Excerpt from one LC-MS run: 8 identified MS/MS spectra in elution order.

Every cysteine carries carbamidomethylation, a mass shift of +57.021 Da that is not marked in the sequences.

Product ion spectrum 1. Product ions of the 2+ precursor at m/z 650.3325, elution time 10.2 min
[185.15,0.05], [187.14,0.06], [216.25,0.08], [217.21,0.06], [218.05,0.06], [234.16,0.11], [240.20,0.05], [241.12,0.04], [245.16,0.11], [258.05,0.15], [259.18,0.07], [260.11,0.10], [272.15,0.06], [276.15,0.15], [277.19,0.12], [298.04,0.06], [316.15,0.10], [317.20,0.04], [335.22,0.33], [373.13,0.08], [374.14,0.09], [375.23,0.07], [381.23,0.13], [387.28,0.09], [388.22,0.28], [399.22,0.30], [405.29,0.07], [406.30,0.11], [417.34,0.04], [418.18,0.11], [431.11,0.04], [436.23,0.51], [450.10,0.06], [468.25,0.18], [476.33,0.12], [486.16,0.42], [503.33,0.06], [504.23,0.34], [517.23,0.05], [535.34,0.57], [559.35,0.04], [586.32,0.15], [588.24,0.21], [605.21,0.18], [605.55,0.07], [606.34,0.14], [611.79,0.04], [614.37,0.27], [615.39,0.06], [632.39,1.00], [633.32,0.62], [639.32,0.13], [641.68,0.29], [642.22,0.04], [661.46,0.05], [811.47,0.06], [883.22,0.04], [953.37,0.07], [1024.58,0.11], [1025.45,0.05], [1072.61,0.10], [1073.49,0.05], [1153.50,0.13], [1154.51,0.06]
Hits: {"ARPAQDTAAAAEK": 0.99}
Precursor error: -5.7 ppm; Explained intensity: 14%; Backbone bonds with an ion: 7 of 12; From protein: RRM domain-containing protein (AB1Y20_015026, A0AB34JX81); Measured neutral mass: 1298.650 Da; Residues whose order the peaks leave open: A1-R2, P3-D6, T7-A8
Peak identities:
- 258.05: y2-H2O
- 276.15: y2
- 406.30: b8^2+
- 418.18: y4
- 639.32: b6
- 661.46: y7
- 811.47: b8
- 953.37: b10
- 1024.58: b11
- 1025.45: b11 isotope
- 1072.61: y11
- 1073.49: y11 isotope
- 1153.50: b12
- 1154.51: b12 isotope

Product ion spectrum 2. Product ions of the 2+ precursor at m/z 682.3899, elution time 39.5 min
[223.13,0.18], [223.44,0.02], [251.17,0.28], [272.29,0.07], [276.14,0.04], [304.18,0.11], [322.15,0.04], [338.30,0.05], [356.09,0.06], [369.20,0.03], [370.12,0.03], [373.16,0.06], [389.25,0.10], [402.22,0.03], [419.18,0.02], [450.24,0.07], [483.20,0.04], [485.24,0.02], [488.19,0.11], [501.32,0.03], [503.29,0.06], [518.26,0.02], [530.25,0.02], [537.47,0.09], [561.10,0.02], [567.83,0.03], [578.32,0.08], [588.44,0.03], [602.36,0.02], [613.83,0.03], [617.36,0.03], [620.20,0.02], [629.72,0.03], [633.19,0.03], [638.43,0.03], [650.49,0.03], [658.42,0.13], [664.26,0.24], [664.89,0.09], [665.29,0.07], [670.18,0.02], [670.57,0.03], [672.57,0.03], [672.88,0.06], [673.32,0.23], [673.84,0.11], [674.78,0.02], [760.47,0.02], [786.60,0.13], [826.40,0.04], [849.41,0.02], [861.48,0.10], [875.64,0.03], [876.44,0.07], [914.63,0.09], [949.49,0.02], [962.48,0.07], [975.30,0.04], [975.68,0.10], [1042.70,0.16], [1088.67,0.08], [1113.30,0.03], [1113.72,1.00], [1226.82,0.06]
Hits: {"HIAQQQGLVITR": 0.99}
Precursor error: -5.8 ppm; Explained intensity: 60%; Backbone bonds with an ion: 9 of 11; From protein: peptidylprolyl isomerase (AB1Y20_015325, A0AB34K159); Measured neutral mass: 1362.765 Da; Residues whose order the peaks leave open: G7-L8, T11-R12
Peak identities:
- 223.13: a2
- 251.17: b2
- 276.14: y2
- 304.18: b3-H2O
- 322.15: b3
- 389.25: y3
- 450.24: b4
- 488.19: y4 or b9^2+
- 578.32: b5
- 658.42: y6
- 673.32: p-H2O^2+
- 786.60: y7
- 876.44: b8
- 914.63: y8
- 975.68: b9
- 1042.70: y9
- 1088.67: b10
- 1113.72: y10
- 1226.82: y11

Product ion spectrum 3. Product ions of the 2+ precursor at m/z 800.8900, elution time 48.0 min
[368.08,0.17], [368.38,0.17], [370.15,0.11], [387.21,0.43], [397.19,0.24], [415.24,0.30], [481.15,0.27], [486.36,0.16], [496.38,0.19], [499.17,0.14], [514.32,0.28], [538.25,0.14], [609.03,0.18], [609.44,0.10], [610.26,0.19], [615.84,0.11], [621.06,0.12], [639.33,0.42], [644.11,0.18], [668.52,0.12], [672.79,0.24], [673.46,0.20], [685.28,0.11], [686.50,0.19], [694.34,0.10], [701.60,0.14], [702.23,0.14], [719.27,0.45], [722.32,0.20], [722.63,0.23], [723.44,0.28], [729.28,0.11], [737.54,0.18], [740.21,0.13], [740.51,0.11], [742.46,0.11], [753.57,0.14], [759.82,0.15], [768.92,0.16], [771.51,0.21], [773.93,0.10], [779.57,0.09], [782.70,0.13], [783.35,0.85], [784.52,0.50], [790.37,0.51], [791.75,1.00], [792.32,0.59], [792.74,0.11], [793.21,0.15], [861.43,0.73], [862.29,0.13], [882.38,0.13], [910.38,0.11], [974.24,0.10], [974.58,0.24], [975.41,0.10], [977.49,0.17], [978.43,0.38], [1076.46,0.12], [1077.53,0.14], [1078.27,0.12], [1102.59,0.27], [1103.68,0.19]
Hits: {"EQQIQIAADQEEAK": 0.90}
Precursor error: -5.4 ppm; Explained intensity: 31%; Backbone bonds with an ion: 5 of 13; From protein: Dynein heavy chain (AB1Y20_006588, A0AB34J026); Measured neutral mass: 1599.765 Da; Residues whose order the peaks leave open: E1-I4, D9-K14
Peak identities:
- 499.17: b4
- 610.26: b5-NH3
- 719.27: y6
- 722.32: b6-H2O
- 723.44: b6-NH3
- 740.51: b6
- 790.37: y7
- 791.75: p-H2O^2+
- 861.43: y8
- 862.29: y8 isotope
- 974.58: y9
- 975.41: y9 isotope
- 1102.59: y10
- 1103.68: y10 isotope

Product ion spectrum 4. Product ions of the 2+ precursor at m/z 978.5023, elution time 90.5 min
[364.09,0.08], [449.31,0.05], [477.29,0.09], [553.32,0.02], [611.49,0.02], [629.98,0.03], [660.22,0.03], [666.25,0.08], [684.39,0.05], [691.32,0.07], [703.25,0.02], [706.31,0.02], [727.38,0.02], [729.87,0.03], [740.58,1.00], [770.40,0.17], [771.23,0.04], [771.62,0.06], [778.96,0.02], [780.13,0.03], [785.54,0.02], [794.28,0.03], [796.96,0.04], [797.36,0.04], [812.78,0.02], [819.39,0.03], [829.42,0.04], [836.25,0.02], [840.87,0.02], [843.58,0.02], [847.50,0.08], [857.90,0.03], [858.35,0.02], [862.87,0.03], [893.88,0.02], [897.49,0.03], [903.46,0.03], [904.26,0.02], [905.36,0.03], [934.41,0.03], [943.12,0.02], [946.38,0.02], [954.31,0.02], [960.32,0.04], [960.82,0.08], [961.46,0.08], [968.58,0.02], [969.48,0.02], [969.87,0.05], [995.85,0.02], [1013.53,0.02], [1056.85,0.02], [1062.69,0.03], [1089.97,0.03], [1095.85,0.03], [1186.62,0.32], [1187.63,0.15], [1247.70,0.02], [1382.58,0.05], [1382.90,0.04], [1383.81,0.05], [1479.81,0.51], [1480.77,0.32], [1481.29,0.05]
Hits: {"YAELPPVPLETSAAAEAAR": 0.90}
Precursor error: -5.1 ppm; Explained intensity: 64%; Backbone bonds with an ion: 5 of 18; From protein: DUF2854 domain-containing protein (AB1Y20_015473, A0AB34K0B4); Measured neutral mass: 1954.990 Da; Residues whose order the peaks leave open: Y1-E3, P6-V7, P8-E10, T11-R19
Peak identities:
- 364.09: b3
- 449.31: a4
- 477.29: b4
- 740.58: y15^2+
- 770.40: b7
- 771.23: b7 isotope
- 796.96: y16^2+
- 829.42: y9-H2O
- 847.50: y9
- 1186.62: y12
- 1187.63: y12 isotope
- 1382.90: y14
- 1479.81: y15
- 1480.77: y15 isotope

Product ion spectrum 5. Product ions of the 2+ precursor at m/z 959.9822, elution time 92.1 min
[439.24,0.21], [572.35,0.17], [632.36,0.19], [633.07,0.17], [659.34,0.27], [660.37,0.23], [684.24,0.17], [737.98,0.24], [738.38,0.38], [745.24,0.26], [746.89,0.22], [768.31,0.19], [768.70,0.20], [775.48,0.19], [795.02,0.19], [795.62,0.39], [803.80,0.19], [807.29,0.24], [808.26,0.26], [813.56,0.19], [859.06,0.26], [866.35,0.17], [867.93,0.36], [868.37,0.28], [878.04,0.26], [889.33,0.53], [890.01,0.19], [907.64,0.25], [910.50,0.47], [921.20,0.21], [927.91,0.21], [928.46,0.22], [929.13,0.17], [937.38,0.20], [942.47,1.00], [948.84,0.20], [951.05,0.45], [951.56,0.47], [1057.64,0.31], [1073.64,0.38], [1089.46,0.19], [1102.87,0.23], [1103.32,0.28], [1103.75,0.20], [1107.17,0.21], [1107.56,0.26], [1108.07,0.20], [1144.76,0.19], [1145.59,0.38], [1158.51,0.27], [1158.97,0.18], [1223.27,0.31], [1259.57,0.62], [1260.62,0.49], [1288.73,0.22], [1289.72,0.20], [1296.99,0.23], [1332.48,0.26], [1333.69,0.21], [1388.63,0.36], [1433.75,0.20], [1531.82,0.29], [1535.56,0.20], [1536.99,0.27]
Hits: {"AIGAAFEDAYNHSLAGAIK": 0.99}
Precursor error: -4.5 ppm; Explained intensity: 27%; Backbone bonds with an ion: 11 of 18; From protein: Annexin (AB1Y20_019486, A0AB34JUP8); Measured neutral mass: 1917.950 Da; Residues whose order the peaks leave open: A1-I2, G3-A4, N11-H12, L14-A15, G16-K19
Peak identities:
- 572.35: y6
- 632.36: a7
- 659.34: y7
- 768.70: y14^2+
- 775.48: b8
- 795.02: b16^2+ or y15-H2O^2+
- 803.80: y15^2+
- 867.93: y17^2+
- 910.50: y9
- 951.05: p-H2O^2+
- 1073.64: y10
- 1144.76: y11
- 1259.57: y12
- 1388.63: y13
- 1531.82: b15
- 1535.56: y14

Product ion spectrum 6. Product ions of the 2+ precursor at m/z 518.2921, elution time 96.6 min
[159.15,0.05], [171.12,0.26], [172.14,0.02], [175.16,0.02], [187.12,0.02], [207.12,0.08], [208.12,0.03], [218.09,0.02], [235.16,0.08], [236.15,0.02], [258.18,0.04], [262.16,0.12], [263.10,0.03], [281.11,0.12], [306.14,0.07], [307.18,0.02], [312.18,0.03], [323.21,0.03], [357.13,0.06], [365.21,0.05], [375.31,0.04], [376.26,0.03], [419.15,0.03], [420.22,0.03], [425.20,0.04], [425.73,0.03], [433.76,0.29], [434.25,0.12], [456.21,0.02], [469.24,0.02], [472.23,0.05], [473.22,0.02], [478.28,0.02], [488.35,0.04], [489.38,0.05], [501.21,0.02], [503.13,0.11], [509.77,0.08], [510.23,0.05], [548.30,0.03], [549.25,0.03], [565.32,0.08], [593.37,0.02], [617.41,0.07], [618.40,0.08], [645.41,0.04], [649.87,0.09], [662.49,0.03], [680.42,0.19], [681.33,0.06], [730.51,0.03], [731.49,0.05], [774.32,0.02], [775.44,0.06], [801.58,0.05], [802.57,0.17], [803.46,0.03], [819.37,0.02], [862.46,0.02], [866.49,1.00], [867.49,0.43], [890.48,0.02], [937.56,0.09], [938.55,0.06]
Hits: {"SFALELLSR": 0.90}
Precursor error: -6.2 ppm; Explained intensity: 13%; Backbone bonds with an ion: 7 of 8; From protein: ATP-grasp domain-containing protein (AB1Y20_020128, A0AB34JWF2); Measured neutral mass: 1034.570 Da; Residues whose order the peaks leave open: S1-F2
Peak identities:
- 175.16: y1
- 207.12: a2
- 235.16: b2
- 262.16: y2
- 306.14: b3
- 375.31: y3
- 419.15: b4
- 488.35: y4
- 548.30: b5
- 617.41: y5
- 730.51: y6
- 801.58: y7

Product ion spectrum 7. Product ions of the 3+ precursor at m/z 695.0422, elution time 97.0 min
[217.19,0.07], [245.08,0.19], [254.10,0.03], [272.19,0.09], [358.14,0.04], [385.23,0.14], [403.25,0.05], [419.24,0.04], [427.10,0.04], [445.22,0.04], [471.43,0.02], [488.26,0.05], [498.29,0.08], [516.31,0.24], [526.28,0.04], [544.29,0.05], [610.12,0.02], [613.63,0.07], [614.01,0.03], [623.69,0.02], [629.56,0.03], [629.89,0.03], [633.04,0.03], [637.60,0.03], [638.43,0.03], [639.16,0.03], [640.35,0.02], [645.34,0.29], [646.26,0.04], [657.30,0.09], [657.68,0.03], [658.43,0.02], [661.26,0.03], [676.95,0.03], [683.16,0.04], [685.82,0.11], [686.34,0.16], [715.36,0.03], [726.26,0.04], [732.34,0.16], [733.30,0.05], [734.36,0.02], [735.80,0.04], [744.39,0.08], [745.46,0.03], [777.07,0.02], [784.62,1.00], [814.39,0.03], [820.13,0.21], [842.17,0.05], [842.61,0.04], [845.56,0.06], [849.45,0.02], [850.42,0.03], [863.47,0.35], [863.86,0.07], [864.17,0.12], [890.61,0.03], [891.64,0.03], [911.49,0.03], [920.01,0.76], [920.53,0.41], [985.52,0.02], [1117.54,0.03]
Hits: {"IMLSAPDDVNSLLSGKPGIR": 0.90}
Precursor error: -4.6 ppm; Explained intensity: 51%; Backbone bonds with an ion: 6 of 19; From protein: PCI domain-containing protein (AB1Y20_010782, A0AB34IPH6); Measured neutral mass: 2082.105 Da; Residues whose order the peaks leave open: P6-L13, S14-R20
Peak identities:
- 217.19: a2
- 245.08: b2
- 358.14: b3
- 445.22: b4
- 498.29: b5-H2O
- 516.31: b5
- 685.82: b13^2+
- 784.62: y15^2+
- 820.13: y16^2+
- 863.47: y17^2+
- 920.01: y18^2+
- 985.52: y19^2+

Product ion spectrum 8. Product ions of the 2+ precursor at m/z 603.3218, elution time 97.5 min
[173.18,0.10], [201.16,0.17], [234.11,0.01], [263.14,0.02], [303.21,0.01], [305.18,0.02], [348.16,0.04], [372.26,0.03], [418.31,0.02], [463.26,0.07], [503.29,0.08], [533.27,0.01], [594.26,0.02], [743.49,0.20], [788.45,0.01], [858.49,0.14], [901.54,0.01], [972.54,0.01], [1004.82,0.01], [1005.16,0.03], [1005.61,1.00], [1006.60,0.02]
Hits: {"TVFDPLDLASK": 0.99}
Precursor error: -4.1 ppm; Explained intensity: 96%; Backbone bonds with an ion: 6 of 10; From protein: Uncharacterized protein (AB1Y20_023029, A0AB34JCP4); Measured neutral mass: 1204.629 Da; Residues whose order the peaks leave open: T1-V2, P5-D7, S10-K11
Peak identities:
- 173.18: a2
- 201.16: b2
- 234.11: y2
- 305.18: y3
- 348.16: b3
- 372.26: y7^2+
- 418.31: y4
- 463.26: b4
- 503.29: y9^2+
- 594.26: p-H2O^2+
- 743.49: y7
- 788.45: b7
- 858.49: y8
- 901.54: b8
- 972.54: b9
- 1005.61: y9
- 1006.60: y9 isotope

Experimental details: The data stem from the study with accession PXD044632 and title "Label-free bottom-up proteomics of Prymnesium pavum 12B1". The sample was obtained from Prymnesium parvum. Sample details: strain: 12B1; material: lyophilized cell pellet; extract: tryptic peptides (urea/SDS lysate). Digestion protease: trypsin. Fragmentation: CID; instrument: Orbitrap Fusion. Fragment masses are of low resolution, good to about 0.5 m/z.